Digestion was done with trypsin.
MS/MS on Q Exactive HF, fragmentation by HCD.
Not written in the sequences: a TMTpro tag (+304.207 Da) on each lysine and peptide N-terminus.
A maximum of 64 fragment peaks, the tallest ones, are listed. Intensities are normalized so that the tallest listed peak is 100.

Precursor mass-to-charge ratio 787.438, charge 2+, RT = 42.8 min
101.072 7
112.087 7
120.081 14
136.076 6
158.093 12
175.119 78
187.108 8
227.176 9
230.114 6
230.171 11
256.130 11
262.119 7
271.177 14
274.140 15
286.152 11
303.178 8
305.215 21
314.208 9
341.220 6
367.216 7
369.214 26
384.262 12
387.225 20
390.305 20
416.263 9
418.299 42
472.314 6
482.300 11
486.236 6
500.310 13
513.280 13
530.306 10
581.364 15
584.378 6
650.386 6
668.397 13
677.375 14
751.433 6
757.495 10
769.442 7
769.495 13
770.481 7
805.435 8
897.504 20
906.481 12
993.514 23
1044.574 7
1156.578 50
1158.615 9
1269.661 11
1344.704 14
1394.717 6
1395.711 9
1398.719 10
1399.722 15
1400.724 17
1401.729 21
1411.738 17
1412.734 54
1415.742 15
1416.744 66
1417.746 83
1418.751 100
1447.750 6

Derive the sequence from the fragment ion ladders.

Neutral mass 1572.861 Da (precursor m/z 787.438, 2+).

y ladder, read from the C-terminal end, beginning with water plus a proton (19.018):
y1 175.119: +156.101 = R
y2 303.178: +128.059 = Q
y3 416.263: +113.085 = L/I
y4 530.306: +114.043 = N
y5 677.375: +147.069 = F
y6 805.435: +128.060 = Q
y7 906.481: +101.046 = T
y8 993.514: +87.033 = S
y9 1156.578: +163.064 = Y
Last y -> MH+ (whole peptide): 417.29 = L/I with the terminal +304.21

b series read N-terminus first; origin at a proton (1.007):
b1 418.299: +417.292 = L/I with the terminal +304.21
b2 581.364: +163.065 = Y
b3 668.397: +87.033 = S
b4 769.442: +101.045 = T
b5 897.504: +128.062 = Q
b6 1044.574: +147.070 = F
b7 1158.615: +114.041 = N
Step from the final b ion to the whole peptide (MH+ - H2O): 397.24 = a stretch that the mass alone does not identify

Match = LYSTQFNLQR, mass (calc.) = 1572.858 Da. Telling L from I takes more than these masses.

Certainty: firm
Identified fragments: y(1) at 175.119; y(2) at 303.178; y(3) at 416.263; y(4) at 530.306; y(5) at 677.375; y(6) at 805.435; y(7) at 906.481; y(8) at 993.514; y(9) at 1156.578; b(1) at 418.299; b(2) at 581.364; b(3) at 668.397; b(4) at 769.442; b(5) at 897.504; b(6) at 1044.574; b(7) at 1158.615; y(1)-NH3 at 158.093; y(2)-NH3 at 286.152; y(4)-NH3 at 513.280; b(3)-H2O at 650.386; b(4)-H2O at 751.433; a(1) at 390.305; imm Q at 101.072; imm R-NH3 at 112.087; imm F at 120.081; imm Y at 136.076; whole tag at 305.215